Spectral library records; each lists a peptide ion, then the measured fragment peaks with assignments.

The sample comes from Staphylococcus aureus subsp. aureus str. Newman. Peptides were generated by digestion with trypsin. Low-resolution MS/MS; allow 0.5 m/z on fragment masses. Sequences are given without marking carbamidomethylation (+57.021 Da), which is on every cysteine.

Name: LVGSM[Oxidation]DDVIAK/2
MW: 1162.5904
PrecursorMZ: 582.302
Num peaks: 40
185.10 61 a2+
204.15 68
213.14 55 b2+
413.28 46 y4-NH3+
430.36 54 y4+
451.07 153
451.82 211
467.20 59 y9-H2O++
476.19 159 y9++ or a5+
488.45 90
491.39 93
521.30 103
525.72 230 y10++
559.97 102
563.54 111
564.43 396
569.94 96
573.04 999 prec-H2O++
573.82 118
620.42 88
621.41 56
642.49 69 y6-H2O+
685.39 81
728.34 45
733.48 164
734.46 63
750.29 58
792.83 46
807.43 86 y7+
846.52 79
877.55 44
894.54 65 y8+
946.55 43 b9+
951.46 856 y9+
959.55 249
960.61 107
976.56 46
1016.55 45
1034.60 223
1035.67 73
Chance of being right: 99%

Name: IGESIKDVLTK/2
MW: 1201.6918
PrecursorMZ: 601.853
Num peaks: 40
230.13 48 y2-H2O+
248.20 103 y2+
361.34 47 y3+
369.22 57 b4-H2O+
387.25 45 b4+
452.36 215 y8++
454.16 49
460.32 396 y4+
472.44 93
473.47 134
482.23 50 b5-H2O+
507.77 125 y9-H2O++
516.88 251 y9++
529.69 110
536.59 96
545.40 999 y10++
575.36 192 y5+
583.68 149
584.37 81
589.72 50
592.88 553 prec-H2O++
685.54 45 y6-H2O+
703.43 423 y6+
704.62 82 y6+ M+1
714.88 49
725.42 136 b7-H2O+
743.40 269 b7+
744.33 58 b7+ M+1
764.19 85
787.39 69
816.54 146 y7+
842.43 140 b8+
843.63 42 b8+ M+1
903.57 277 y8+
955.61 297 b9+
1032.75 50 y9+
1038.71 71 b10-H2O+
1056.68 192 b10+
1057.70 42 b10+ M+1
1089.67 58 y10+
Chance of being right: 99%